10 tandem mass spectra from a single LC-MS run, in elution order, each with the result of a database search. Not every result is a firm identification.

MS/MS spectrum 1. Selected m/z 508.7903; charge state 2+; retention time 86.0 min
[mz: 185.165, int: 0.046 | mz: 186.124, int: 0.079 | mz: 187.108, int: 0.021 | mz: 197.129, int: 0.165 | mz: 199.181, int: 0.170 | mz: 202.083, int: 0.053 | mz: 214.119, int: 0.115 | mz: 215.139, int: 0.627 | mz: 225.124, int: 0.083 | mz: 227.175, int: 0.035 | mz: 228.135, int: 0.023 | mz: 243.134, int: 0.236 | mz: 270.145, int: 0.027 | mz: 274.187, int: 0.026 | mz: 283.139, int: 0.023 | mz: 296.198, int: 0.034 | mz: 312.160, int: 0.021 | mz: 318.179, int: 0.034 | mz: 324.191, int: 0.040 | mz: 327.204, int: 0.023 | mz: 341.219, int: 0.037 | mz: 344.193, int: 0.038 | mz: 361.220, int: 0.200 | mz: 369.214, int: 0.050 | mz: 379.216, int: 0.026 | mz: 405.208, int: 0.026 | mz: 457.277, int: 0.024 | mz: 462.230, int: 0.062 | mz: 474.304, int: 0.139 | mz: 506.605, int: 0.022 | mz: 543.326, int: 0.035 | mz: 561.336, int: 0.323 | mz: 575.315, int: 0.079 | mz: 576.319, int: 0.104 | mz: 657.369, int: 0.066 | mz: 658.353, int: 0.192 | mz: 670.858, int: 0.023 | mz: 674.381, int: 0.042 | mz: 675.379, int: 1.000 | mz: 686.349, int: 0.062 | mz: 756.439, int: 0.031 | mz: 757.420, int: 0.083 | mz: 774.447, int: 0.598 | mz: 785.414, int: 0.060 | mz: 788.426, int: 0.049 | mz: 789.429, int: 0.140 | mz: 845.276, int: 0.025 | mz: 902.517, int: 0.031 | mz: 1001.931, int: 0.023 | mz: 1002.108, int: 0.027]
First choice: ELVNSLSVR
Assignment confidence: almost certain, 99%
Share of listed intensity explained: 74% | Neutral mass: 1015.566 Da | Order not shown by the fragments: E1-L2, V8-R9
Ion assignments:
* 186.124 = VN-CO internal
* 187.108 = SV internal
* 202.083 = NS internal
* 214.119 = VN internal
* 215.139 = a2
* 225.124 = b2-H2O
* 243.134 = b2
* 274.187 = y2
* 324.191 = b3-H2O
* 327.204 = LVN internal
* 344.193 = y3-NH3
* 361.220 = y3
* 379.216 = y7-NH3²⁺
* 457.277 = y4-NH3
* 474.304 = y4
* 543.326 = y5-H2O
* 561.336 = y5
* 657.369 = y6-H2O
* 658.353 = y6-NH3
* 675.379 = y6
* 756.439 = y7-H2O
* 757.420 = y7-NH3
* 774.447 = y7
Likely also present: IINVLGSNGK/2 at m/z 507.80, with b2 227.175, y3 318.179, b3 341.219, y4 405.208, y5 462.230, y6 575.315, y7 674.381, y8 788.426

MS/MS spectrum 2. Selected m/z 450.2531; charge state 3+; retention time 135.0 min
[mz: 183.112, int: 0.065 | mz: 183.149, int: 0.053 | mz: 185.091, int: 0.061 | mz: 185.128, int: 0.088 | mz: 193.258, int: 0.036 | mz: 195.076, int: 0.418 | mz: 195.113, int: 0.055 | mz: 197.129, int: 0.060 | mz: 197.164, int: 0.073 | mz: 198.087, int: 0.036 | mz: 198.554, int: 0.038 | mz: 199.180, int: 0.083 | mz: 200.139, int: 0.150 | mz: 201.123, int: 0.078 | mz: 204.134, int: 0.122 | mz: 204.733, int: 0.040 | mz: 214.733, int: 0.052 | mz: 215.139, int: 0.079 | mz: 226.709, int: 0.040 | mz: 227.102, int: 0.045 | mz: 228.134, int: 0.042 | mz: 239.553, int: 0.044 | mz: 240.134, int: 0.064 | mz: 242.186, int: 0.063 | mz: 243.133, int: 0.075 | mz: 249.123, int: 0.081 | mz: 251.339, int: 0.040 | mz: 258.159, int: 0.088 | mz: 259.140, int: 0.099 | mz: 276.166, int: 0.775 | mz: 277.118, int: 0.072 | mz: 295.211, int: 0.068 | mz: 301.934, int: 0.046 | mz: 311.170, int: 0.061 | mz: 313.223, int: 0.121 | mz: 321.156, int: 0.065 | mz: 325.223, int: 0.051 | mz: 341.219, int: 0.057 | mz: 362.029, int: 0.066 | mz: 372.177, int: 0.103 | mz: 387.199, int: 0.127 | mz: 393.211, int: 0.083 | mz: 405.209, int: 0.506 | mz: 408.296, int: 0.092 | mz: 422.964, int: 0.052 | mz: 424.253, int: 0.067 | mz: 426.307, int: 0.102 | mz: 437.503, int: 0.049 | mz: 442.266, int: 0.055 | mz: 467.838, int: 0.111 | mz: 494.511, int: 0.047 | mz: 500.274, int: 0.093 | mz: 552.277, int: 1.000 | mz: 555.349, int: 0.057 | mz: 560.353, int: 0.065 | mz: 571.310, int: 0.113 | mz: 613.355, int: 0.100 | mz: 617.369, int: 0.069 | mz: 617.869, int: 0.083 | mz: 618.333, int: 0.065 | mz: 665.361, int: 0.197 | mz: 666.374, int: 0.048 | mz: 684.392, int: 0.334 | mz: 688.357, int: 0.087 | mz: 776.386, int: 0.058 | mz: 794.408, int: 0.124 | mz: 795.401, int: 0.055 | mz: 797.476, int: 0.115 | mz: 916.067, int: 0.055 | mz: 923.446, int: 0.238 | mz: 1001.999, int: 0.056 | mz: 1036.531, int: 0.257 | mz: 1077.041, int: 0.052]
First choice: LAKLEELFETR
Assignment confidence: almost certain, 99%
Share of listed intensity explained: 63% | Neutral mass: 1347.737 Da | Order not shown by the fragments: T10-R11
Ion assignments:
* 185.128 = b2
* 200.139 = AK internal
* 215.139 = LE-CO internal
* 242.186 = KL internal
* 243.133 = LE internal
* 249.123 = FE-CO internal
* 258.159 = y2-H2O
* 259.140 = y2-NH3
* 276.166 = y2
* 277.118 = FE internal
* 295.211 = b3-H2O
* 313.223 = b3
* 372.177 = LEE internal
* 387.199 = y3-H2O
* 405.209 = y3
* 408.296 = b4-H2O
* 426.307 = b4
* 442.266 = AKLE internal
* 500.274 = KLEE internal
* 552.277 = y4
* 555.349 = b5
* 618.333 = y10²⁺
* 665.361 = y5
* 684.392 = b6
* 776.386 = y6-H2O
* 794.408 = y6
* 797.476 = b7
* 923.446 = y7
* 1036.531 = y8

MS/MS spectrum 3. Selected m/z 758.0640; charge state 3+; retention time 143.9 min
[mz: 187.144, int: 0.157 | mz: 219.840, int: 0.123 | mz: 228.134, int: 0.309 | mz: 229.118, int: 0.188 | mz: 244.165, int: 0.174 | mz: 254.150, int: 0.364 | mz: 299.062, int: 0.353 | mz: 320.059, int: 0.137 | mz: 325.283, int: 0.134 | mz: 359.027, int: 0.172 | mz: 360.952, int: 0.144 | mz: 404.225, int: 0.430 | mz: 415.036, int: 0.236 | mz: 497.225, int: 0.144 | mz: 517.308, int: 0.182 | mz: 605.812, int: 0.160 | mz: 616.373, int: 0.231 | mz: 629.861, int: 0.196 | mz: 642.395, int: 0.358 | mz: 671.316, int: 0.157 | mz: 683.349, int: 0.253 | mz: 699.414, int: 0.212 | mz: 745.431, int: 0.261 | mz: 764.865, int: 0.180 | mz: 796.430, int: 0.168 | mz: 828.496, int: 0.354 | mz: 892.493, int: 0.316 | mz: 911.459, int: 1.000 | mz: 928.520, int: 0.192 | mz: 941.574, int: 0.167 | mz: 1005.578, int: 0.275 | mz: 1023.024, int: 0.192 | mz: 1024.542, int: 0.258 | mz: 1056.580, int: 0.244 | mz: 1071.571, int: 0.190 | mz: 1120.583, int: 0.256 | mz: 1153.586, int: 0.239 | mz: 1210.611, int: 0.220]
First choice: VQLDSFHNFIQDSVPLEKR
Assignment confidence: about even, 60%
Neutral mass: 2271.170 Da
Ion assignments:
* 228.134 = b2
* 642.395 = y5
* 828.496 = y7
* 1023.024 = y17²⁺
* 1071.571 = y9
Likely also present: RPDLNSIDLEGATQM[Oxidation]VIGTAR/3 at m/z 758.39, with y4 404.225, y5 517.308, b6 683.349, b7 796.430, b8 911.459, b9 1024.542, y11 1120.583, b10 1153.586, b11 1210.611

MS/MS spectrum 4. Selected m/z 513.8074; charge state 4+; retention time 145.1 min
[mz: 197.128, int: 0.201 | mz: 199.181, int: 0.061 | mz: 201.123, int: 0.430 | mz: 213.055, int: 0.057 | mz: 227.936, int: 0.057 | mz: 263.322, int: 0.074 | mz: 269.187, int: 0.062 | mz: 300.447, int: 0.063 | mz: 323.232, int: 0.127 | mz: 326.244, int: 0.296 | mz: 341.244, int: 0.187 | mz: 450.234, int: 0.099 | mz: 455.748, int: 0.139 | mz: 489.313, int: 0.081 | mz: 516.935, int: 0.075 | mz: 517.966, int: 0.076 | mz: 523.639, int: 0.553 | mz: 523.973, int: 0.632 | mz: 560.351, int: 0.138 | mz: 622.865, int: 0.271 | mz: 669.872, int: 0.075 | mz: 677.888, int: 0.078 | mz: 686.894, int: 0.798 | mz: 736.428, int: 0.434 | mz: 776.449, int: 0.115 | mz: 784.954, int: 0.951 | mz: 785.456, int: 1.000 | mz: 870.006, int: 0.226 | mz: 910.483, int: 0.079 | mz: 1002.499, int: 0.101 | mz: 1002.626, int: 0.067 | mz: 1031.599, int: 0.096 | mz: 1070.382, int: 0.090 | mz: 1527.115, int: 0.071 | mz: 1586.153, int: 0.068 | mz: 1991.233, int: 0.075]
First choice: SLLGLPVQGRPAGFVASVKR
Assignment confidence: highly likely, 90%
Share of listed intensity explained: 74% | Neutral mass: 2051.200 Da | Order not shown by the fragments: S1-L2, G4-L5, G9-R10, P11-V15, S17-R20
Ion assignments:
* 197.128 = PV internal
* 201.123 = b2
* 489.313 = y4
* 523.639 = y15³⁺
* 523.973 = y15³⁺ 13C
* 560.351 = y5
* 622.865 = y12²⁺
* 677.888 = y13-H2O²⁺
* 686.894 = y13²⁺
* 736.428 = y14²⁺
* 784.954 = y15²⁺
* 785.456 = y15²⁺ 13C
* 870.006 = y17²⁺
* 1031.599 = y10

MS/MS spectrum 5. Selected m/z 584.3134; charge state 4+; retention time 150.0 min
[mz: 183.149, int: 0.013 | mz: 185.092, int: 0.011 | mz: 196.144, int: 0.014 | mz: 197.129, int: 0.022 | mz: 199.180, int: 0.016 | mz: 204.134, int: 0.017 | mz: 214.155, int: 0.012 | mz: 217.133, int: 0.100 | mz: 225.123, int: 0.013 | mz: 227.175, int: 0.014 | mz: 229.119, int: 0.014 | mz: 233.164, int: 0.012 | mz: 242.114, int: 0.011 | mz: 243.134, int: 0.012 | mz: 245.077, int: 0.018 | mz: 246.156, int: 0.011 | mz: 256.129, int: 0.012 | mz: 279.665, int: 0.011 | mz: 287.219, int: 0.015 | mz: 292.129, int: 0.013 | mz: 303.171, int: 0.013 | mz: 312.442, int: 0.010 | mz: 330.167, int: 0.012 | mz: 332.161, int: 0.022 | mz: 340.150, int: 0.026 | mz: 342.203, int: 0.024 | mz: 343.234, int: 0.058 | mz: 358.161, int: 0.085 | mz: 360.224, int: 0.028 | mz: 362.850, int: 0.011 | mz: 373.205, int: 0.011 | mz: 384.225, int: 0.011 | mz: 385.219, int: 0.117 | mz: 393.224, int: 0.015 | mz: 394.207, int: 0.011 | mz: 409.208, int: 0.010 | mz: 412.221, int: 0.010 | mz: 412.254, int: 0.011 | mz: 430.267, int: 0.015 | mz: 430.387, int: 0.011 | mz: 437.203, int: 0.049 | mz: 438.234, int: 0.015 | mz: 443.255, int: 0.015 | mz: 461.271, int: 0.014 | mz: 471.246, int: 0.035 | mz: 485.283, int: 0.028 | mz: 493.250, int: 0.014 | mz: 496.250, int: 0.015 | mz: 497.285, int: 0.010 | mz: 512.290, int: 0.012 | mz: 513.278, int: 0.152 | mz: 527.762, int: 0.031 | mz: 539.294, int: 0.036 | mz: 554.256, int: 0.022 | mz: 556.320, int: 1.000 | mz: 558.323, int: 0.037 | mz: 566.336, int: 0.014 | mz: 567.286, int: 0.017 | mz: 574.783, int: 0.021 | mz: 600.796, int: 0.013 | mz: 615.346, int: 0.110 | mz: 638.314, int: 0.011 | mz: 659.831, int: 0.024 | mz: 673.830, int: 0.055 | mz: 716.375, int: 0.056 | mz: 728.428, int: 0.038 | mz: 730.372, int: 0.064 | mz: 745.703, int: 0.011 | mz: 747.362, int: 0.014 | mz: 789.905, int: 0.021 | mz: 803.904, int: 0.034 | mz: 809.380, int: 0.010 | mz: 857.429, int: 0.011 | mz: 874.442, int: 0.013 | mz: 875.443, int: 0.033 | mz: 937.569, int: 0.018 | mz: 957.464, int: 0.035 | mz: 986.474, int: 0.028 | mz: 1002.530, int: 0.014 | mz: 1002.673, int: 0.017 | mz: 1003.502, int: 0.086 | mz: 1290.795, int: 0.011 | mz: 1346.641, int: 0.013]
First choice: AGMGDEKRPIGSFIFLGPTGVGK
Assignment confidence: highly likely, 90%
Share of listed intensity explained: 14% | Neutral mass: 2333.224 Da | Order not shown by the fragments: A1-F13, G20-V21, G22-K23
Ion assignments:
* 204.134 = y2
* 279.665 = y6²⁺
* 360.224 = y4
* 443.255 = y5-H2O
* 461.271 = y5
* 558.323 = y6
* 615.346 = y7
* 673.830 = b13²⁺
* 728.428 = y8
* 730.372 = b14²⁺
* 803.904 = b15²⁺
* 1346.641 = b13

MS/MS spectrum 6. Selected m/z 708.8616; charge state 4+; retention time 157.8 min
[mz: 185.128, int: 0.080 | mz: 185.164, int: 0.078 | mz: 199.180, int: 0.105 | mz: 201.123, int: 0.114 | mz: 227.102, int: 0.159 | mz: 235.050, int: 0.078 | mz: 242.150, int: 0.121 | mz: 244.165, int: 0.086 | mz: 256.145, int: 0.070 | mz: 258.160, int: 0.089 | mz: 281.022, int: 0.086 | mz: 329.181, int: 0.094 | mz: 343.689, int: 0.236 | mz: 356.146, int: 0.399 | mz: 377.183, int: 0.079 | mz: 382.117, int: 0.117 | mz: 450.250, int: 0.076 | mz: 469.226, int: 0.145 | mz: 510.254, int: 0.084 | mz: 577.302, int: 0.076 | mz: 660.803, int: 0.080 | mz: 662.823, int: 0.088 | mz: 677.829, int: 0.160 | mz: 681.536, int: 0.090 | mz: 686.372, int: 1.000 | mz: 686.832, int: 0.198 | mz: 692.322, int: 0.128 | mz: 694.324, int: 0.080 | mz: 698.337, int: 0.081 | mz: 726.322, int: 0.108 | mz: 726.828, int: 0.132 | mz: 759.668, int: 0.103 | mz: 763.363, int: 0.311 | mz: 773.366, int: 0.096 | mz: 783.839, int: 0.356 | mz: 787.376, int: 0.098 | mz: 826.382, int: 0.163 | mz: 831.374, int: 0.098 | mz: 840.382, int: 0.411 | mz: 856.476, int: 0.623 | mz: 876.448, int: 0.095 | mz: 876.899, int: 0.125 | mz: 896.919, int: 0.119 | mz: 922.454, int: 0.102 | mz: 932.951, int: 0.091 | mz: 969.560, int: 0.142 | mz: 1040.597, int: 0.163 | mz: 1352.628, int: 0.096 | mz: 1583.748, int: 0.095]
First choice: WVERTDKEEYDDLIAIGLPEEIAK
Assignment confidence: highly likely, 90%
Share of listed intensity explained: 59% | Neutral mass: 2831.417 Da | Order not shown by the fragments: W1-D6, K7-D11, G17-L18, P19-K24
Ion assignments:
* 185.128 = IA internal
* 201.123 = y2-NH3
* 227.102 = PE internal
* 242.150 = AIG internal
* 258.160 = a2
* 343.689 = y6²⁺
* 356.146 = PEE internal
* 469.226 = LPEE internal
* 686.372 = y6
* 726.322 = b11²⁺
* 726.828 = b11²⁺ 13C
* 783.839 = b12²⁺
* 787.376 = b6
* 831.374 = b13-H2O²⁺
* 840.382 = b13²⁺
* 856.476 = y8
* 896.919 = b14²⁺
* 969.560 = y9
* 1040.597 = y10

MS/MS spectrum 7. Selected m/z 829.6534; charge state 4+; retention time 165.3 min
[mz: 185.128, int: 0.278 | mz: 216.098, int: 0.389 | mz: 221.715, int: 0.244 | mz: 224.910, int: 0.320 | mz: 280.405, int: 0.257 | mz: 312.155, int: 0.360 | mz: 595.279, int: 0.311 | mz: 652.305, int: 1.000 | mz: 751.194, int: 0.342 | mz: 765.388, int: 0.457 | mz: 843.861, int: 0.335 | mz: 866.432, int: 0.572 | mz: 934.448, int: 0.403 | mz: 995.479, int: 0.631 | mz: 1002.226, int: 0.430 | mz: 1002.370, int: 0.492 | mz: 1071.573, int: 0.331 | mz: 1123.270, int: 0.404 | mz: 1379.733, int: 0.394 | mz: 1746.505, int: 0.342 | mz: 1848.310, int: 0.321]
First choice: DKDVFTIDPVDAKDFDDALSIETLGNGGGYK
Assignment confidence: about even, 60%
Neutral mass: 3314.584 Da
Ion assignments:
* 185.128 = AL internal
* 312.155 = DPV internal
* 595.279 = y6
* 652.305 = y7
* 765.388 = y8
* 866.432 = y9
* 934.448 = b8
* 995.479 = y10

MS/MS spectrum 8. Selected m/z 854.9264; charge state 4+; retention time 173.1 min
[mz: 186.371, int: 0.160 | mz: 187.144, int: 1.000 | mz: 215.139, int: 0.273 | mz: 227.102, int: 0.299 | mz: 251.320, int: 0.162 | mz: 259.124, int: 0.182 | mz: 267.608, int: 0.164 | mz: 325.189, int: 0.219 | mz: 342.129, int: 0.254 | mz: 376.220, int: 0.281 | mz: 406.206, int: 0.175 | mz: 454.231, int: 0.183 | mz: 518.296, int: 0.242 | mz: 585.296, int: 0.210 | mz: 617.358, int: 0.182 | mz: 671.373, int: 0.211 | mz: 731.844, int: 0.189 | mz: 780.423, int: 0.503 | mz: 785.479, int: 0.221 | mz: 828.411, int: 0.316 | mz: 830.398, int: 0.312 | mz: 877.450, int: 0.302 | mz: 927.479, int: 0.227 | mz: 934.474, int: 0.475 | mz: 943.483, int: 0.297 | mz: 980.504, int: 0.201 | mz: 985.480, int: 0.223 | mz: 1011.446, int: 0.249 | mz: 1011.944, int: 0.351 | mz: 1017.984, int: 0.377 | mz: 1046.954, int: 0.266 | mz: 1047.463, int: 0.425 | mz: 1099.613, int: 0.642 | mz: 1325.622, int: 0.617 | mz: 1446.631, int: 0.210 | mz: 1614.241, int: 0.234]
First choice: TLPNLELHGLDM[Oxidation]HIGSQIFDPEYYVAATQK
Assignment confidence: about even, 60%
Neutral mass: 3415.676 Da
Ion assignments:
* 187.144 = a2
* 215.139 = b2
* 325.189 = LPN internal
* 342.129 = DPE internal
* 376.220 = y3
* 454.231 = PNLE internal
* 518.296 = y5
* 585.296 = y10²⁺
* 617.358 = y6
* 780.423 = y7
* 828.411 = y14-NH3²⁺
* 943.483 = y8

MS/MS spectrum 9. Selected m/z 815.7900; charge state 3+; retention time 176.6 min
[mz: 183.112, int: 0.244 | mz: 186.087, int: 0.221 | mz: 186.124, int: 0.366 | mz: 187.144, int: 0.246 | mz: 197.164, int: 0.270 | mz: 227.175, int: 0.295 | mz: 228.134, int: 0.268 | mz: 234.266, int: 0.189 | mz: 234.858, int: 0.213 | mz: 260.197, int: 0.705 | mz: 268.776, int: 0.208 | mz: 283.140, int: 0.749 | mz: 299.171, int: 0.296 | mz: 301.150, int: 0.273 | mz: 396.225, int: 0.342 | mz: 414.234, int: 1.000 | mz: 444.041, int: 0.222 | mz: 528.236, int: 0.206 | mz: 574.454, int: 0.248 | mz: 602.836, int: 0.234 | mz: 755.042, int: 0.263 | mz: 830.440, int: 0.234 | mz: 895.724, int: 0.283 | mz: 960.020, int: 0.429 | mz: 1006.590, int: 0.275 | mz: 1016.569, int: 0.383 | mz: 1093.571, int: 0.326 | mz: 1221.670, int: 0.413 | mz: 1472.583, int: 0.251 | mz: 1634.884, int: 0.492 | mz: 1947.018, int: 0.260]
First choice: DGKLINAVSGGLVKEDFESLILK
Assignment confidence: highly likely, 90%
Share of listed intensity explained: 65% | Neutral mass: 2444.348 Da | Order not shown by the fragments: D1-K3, N6-V8, S9-V13, E15-L20, L22-K23
Ion assignments:
* 186.087 = NA internal
* 186.124 = GK internal
* 187.144 = y3²⁺
* 227.175 = LI internal
* 228.134 = IN internal
* 260.197 = y2
* 283.140 = b3-H2O
* 299.171 = INA internal
* 301.150 = b3
* 396.225 = b4-H2O
* 414.234 = b4
* 960.020 = y18²⁺
* 1016.569 = y19²⁺
* 1093.571 = y9
* 1221.670 = y10
* 1634.884 = y15

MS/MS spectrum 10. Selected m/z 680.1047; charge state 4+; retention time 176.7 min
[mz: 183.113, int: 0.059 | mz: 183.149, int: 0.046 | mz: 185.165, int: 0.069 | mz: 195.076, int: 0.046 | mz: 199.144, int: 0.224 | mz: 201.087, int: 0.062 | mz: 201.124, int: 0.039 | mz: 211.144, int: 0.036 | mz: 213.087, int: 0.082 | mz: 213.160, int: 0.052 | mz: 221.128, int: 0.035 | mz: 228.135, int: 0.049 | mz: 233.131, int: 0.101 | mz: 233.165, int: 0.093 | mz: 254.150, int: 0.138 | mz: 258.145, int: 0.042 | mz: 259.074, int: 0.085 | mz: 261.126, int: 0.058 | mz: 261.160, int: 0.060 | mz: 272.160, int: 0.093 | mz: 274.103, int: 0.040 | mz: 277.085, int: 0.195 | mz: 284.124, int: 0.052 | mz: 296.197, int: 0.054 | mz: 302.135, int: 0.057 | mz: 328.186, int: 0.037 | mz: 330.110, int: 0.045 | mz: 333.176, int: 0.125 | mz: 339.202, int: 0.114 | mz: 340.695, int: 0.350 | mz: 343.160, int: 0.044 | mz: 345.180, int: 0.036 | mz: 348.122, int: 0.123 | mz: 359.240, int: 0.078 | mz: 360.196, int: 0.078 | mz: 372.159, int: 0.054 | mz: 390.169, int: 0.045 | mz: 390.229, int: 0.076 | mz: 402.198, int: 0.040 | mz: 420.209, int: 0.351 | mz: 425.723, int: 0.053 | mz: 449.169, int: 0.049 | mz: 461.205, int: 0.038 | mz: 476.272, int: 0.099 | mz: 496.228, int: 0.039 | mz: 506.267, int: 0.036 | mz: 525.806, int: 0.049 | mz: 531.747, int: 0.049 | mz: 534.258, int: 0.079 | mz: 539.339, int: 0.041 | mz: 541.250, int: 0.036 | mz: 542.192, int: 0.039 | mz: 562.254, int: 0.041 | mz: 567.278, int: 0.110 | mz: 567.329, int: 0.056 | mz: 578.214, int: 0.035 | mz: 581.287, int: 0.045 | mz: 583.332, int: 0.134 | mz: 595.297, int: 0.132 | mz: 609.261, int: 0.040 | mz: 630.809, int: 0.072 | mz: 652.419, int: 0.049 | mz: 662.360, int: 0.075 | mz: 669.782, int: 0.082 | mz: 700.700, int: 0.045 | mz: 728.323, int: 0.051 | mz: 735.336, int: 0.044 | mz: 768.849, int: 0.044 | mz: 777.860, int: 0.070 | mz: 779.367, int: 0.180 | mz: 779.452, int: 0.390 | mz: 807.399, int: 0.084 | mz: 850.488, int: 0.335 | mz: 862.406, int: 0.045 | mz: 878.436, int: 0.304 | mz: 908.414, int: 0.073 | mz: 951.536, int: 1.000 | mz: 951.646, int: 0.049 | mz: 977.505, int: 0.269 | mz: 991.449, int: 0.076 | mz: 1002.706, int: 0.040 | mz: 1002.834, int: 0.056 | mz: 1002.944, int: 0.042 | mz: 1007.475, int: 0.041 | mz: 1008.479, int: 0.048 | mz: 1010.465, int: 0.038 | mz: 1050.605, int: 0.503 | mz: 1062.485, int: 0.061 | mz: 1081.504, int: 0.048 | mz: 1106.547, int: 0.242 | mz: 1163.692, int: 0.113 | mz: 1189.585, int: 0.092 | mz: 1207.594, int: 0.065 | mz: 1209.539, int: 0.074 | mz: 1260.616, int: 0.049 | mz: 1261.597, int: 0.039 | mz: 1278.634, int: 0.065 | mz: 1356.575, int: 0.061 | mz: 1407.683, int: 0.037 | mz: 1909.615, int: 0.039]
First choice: VVENLHDAVETAEM[Oxidation]IVTAVPSHALR
Assignment confidence: almost certain, 99%
Share of listed intensity explained: 67% | Neutral mass: 2716.390 Da | Order not shown by the fragments: N4-D7, S21-H22, A23-R25
Ion assignments:
* 183.113 = VT-H2O internal
* 185.165 = IV-CO internal
* 199.144 = b2
* 201.087 = AE internal
* 201.124 = VT internal
* 213.160 = IV internal
* 228.135 = NL internal
* 233.131 = M[Oxidation]I-CO internal
* 254.150 = VTA-H2O internal
* 259.074 = EM[Oxidation]-H2O internal
* 261.126 = M[Oxidation]I internal
* 272.160 = VTA internal
* 277.085 = EM[Oxidation] internal
* 284.124 = ETA-H2O internal
* 302.135 = ETA internal
* 328.186 = b3
* 330.110 = AEM[Oxidation]-H2O internal
* 340.695 = y6²⁺
* 343.160 = VEN internal
* 348.122 = AEM[Oxidation] internal
* 359.240 = y3
* 360.196 = M[Oxidation]IV internal
* 372.159 = EM[Oxidation]I-H2O internal
* 390.169 = EM[Oxidation]I internal
* 390.229 = y7²⁺
* 449.169 = TAEM[Oxidation] internal
* 461.205 = AEM[Oxidation]I internal
* 476.272 = y9²⁺
* 525.806 = y10²⁺
* 583.332 = y5
* 595.297 = b11-H2O²⁺
* 630.809 = b12-H2O²⁺
* 768.849 = b14-H2O²⁺
* 777.860 = b14²⁺
* 779.452 = y7
* 807.399 = b7
* 850.488 = y8
* 878.436 = b8
* 951.536 = y9
* 977.505 = b9
* 1050.605 = y10
* 1106.547 = b10
* 1163.692 = y11
* 1189.585 = b11-H2O
* 1207.594 = b11
* 1260.616 = b12-H2O
* 1261.597 = b12-NH3
* 1278.634 = b12
* 1407.683 = b13

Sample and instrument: Organism(s): Chlorobaculum tepidum TLS. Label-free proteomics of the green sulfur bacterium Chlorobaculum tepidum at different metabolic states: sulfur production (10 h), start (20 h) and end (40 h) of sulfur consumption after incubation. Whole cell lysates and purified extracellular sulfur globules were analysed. Sample conditions: material: whole cell lysate; time: 40 hours post incubation. Cleaved with trypsin. Fragmented by HCD.